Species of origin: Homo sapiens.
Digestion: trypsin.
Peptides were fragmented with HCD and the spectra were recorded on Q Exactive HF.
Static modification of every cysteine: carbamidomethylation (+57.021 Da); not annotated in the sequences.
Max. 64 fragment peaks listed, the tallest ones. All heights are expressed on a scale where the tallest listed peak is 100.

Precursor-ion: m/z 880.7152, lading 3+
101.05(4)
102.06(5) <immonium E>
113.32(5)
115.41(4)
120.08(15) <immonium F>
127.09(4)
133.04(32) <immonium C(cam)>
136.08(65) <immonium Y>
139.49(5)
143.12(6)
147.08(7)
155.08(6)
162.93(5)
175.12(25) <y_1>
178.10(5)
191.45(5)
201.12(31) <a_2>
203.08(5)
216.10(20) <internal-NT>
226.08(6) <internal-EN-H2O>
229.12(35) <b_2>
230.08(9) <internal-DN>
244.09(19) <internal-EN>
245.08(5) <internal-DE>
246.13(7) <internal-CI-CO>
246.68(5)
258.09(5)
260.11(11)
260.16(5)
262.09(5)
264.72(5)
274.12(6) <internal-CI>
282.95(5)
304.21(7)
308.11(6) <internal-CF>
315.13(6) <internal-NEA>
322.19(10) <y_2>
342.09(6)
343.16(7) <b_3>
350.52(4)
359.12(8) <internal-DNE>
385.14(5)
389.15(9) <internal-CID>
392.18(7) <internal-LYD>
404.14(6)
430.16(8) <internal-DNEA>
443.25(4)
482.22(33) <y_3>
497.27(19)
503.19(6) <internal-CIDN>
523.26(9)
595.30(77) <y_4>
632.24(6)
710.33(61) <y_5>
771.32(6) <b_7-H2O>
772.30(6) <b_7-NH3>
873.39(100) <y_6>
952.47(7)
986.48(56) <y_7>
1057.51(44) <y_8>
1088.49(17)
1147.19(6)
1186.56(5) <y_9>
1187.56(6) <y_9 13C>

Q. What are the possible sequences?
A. VENTDETYCIDNEALYDICFR - almost certain

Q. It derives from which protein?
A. Tubulin beta-3 chain (TUBB3, Q13509), residues 193 to 213; the same sequence is also encoded elsewhere (other genes: 5).

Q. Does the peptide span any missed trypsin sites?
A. Missed sites: 0.